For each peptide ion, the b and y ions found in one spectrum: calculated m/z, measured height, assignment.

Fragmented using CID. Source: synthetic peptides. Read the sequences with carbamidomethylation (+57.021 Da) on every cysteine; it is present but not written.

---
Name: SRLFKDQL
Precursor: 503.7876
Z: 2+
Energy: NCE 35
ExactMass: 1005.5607
x: [244.140,252.650,260.160,325.679,357.224,374.211,375.187,438.240,460.272,632.388,650.351,747.415,763.435]
I: [72,5,14,5,47,49,14,49,14,100,16,86,16]
ann: ["b(2)","b(4)^2","y(2)","y(5)^2","b(3)","b(6)^2","y(3)","b(7)^2","y(7)^2","b(5)","y(5)","b(6)","y(6)"]

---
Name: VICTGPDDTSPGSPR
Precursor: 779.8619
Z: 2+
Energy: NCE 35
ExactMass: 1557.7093
x: [272.172,359.204,373.190,416.225,474.238,513.278,514.736,531.260,543.247,593.770,600.310,628.312,673.786,701.358,730.328,743.339,816.385,858.366,931.412,959.414,1028.464,1046.446,1085.486,1186.533,1200.520,1287.552,1346.564]
I: [10,3,12,1,4,58,10,13,2,2,14,2,100,10,7,6,7,5,2,7,63,27,38,38,4,15,8]
ann: ["y(2)","y(3)","b(3)","y(4)","b(4)","y(5)","y(10)^2","b(5)","y(11)^2","y(12)^2","y(6)","b(6)","y(13)^2","y(7)","y(14)^2","b(7)","y(8)","b(8)","y(9)","b(9)","y(10)","b(10)","y(11)","y(12)","b(12)","b(13)","y(13)"]

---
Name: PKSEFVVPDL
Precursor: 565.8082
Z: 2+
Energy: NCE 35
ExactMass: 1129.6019
x: [247.129,344.182,442.230,443.250,500.261,542.318,589.298,688.366,689.387,787.435,999.515]
I: [2,54,3,28,22,3,3,34,12,100,2]
ann: ["y(2)","y(3)","b(4)","y(4)","b(9)^2","y(5)","b(5)","b(6)","y(6)","b(7)","b(9)"]